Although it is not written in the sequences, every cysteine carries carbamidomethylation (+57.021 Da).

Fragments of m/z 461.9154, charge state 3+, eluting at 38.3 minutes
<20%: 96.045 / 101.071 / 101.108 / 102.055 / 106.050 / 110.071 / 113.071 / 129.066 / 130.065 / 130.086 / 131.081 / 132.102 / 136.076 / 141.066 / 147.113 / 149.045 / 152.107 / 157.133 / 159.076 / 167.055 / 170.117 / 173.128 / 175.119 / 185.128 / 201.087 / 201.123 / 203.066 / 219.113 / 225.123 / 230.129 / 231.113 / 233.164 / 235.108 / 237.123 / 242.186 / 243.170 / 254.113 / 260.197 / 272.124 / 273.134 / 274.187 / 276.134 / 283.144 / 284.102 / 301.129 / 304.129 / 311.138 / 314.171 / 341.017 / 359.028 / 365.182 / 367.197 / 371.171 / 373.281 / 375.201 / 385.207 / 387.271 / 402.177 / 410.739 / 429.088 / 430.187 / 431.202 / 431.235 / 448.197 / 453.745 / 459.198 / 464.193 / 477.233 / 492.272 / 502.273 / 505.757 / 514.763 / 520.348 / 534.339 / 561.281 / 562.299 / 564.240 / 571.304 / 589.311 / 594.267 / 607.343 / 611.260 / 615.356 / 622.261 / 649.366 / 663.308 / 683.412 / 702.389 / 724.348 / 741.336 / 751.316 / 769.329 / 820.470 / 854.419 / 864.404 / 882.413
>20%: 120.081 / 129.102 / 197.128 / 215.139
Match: ELGTYHYFLKL
Probability correct: 0.99
Mods: none
Molecular formula: C68H98N14O17
Mass error: +0.7 ppm
Intensity explained: 28%
Protein: Acetyltransferase (VSAL_I1473, B6EL59)
Protein's organism: Aliivibrio salmonicida
Precursor neutral mass: 1382.724 Da
Residues the ladder does not order: E1-L2, G3-T4
What each peak is:
- F immonium, 120.08
- a2, 215.14
- Y immonium, 136.08
- b2-H2O, 225.12
- H immonium, 110.07
- y2, 260.20
- y2-H2O, 242.19
- y1, 132.10
- a1, 102.06
- y9^2+, 571.30
- y2-NH3, 243.17
- int YHY, 464.19
- y6^2+, 410.74
- y9-H2O^2+, 562.30
- int GTYH, 459.20
- y7^2+, 492.27
- y5, 683.41
- y4, 520.35
- int HYFL, 561.28
- y3, 373.28
- int HYF, 448.20
- int YHYF, 611.26
- K immonium, 101.11
- y6, 820.47
- int TYH, 402.18

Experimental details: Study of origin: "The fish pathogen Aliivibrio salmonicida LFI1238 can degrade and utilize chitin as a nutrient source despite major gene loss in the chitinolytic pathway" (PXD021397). Material from Aliivibrio salmonicida LFI1238 was analysed. Experimental condition: strain: LFI1238; medium: minimal medium with 1% beta-chitin as sole carbon source; time: mid-exponential phase. Protein digestion was performed with trypsin. The measurements used Q Exactive as the mass spectrometer and HCD for fragmentation.